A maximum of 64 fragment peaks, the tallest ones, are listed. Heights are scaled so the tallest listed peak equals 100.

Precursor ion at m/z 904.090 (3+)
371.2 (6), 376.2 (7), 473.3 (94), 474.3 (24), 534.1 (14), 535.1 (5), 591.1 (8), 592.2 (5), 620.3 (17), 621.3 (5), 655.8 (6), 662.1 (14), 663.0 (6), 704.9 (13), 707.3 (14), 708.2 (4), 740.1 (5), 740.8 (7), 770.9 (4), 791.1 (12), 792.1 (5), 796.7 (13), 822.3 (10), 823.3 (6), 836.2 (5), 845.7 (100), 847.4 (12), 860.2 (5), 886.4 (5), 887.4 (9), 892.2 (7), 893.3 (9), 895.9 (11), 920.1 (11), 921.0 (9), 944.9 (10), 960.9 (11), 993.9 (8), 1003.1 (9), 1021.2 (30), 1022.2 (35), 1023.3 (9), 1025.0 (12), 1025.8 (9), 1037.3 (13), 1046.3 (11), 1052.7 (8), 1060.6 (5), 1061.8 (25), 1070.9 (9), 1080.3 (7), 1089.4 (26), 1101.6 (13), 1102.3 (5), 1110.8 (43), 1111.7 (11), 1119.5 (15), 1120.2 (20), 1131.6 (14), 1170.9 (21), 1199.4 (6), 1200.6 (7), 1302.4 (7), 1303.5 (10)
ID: (ac)-SLQYGAEETPLAGS(ph)YGAADSFPK(tmt) (prob. 70%); (ac)-SLQYGAEETPLAGSY(ph)GAADSFPK(tmt) (prob. 25%)
The site of the modification is ambiguous.
Protein: Ras-related GTP-binding protein C (Rragc, Q99K70) | Location: 2-24 | Taxon: Mus musculus
Peak labels under the best match:
371.2 b(3)
376.2 y(1)
473.3 y(2)
474.3 y(2)+i
534.1 b(4)
535.1 b(4)+i
591.1 b(5)
620.3 y(3)
621.3 y(3)+i
655.8 y(11)-H3PO4(2+)
662.1 b(6)
663.0 b(6)+i
704.9 y(11)(2+)
707.3 y(4)
708.2 y(4)+i
740.1 y(12)(2+)
791.1 b(7)
792.1 b(7)+i
796.7 y(13)(2+) or b(15)-H3PO4(2+)
822.3 y(5)
823.3 y(5)+i
845.7 y(14)(2+) or b(15)(2+)
860.2 b(17)-H3PO4(2+)
893.3 y(6)
895.9 y(15)(2+) or b(18)-H3PO4(2+)
920.1 b(8)
944.9 b(18)(2+)
960.9 y(16)(2+)
1021.2 b(9) or y(8)
1025.0 y(17)(2+)
1046.3 b(20)(2+)
1060.6 y(18)(2+)
1089.4 y(19)(2+)
1110.8 b(21)-H2O(2+)
1119.5 b(21)(2+)
1170.9 y(20)(2+)
1302.4 b(12)

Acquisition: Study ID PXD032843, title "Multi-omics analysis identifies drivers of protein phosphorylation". Sample from Mus musculus. The sample: strain: Collaborative Cross strains (mixed in multiplex); material: liver; treatment: fasted 6 hours; extract: Fe-NTA phosphopeptide enrichment; multiplexed samples: male and female mice of 58 Collaborative Cross strains plus pooled reference. The sample was digested using trypsin. Acquired with CID fragmentation. Fragment tolerance: 0.5 m/z.